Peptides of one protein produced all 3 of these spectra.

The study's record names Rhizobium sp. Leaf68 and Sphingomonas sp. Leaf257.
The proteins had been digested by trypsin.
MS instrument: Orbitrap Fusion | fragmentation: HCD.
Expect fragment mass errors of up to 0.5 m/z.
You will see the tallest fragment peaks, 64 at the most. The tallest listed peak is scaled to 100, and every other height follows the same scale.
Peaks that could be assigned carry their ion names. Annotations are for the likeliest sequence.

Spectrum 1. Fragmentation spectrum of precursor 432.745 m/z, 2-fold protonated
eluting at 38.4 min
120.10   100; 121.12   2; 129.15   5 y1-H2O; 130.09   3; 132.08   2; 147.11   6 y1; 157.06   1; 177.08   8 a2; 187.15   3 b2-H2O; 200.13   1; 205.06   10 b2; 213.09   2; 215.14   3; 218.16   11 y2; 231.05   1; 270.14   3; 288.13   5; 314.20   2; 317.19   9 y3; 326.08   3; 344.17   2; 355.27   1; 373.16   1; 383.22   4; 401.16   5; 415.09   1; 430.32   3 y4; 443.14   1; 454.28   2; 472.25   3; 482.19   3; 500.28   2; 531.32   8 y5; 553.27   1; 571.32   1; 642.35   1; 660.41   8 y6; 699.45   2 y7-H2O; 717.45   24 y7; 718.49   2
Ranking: {"FGETLVAK": "99%"}

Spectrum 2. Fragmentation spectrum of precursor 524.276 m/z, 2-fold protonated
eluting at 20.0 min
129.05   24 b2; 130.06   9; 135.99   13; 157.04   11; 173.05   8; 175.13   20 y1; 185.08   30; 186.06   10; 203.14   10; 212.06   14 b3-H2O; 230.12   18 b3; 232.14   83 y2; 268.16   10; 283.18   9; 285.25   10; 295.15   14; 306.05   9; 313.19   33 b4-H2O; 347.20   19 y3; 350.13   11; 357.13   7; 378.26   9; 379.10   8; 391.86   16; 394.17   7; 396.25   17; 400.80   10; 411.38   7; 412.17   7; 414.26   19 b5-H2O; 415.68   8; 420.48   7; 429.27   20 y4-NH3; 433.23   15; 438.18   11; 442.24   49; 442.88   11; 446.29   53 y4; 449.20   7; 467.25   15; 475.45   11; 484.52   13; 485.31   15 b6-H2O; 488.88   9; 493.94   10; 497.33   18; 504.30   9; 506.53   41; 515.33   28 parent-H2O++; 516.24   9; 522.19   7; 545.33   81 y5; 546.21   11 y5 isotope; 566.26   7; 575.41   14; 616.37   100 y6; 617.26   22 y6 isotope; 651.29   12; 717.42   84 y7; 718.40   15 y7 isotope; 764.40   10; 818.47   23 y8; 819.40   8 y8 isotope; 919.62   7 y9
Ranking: {"GATTTAVVDGR": "99%"}

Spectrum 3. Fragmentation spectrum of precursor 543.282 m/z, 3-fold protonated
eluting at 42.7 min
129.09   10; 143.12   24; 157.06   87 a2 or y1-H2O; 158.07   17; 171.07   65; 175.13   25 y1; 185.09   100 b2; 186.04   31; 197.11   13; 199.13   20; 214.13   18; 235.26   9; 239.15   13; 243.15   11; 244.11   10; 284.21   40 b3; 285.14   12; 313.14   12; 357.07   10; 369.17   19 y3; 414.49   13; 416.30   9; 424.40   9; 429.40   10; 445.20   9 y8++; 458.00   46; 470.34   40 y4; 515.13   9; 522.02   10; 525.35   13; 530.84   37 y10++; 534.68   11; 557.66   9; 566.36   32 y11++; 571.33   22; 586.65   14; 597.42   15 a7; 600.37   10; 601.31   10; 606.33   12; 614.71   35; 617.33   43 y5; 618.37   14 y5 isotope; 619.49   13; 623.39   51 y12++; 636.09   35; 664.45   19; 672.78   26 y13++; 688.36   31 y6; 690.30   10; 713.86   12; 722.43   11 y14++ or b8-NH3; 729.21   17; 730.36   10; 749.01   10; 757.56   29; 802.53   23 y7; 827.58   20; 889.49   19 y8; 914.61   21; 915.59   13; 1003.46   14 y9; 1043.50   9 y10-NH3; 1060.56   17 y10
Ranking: {"ALVVNAGNSNAFTGHR": "99%"}

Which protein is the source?
Arginine biosynthesis bifunctional protein ArgJ (argJ, A0A7Y7UNY1, Sphingomonas sanguinis).

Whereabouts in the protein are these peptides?
ALVVNAGNSNAFTGHR (77-92), GATTTAVVDGR (163-173), FGETLVAK (346-353).

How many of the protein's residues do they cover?
The protein has 408 residues and they cover 35 of them (9%).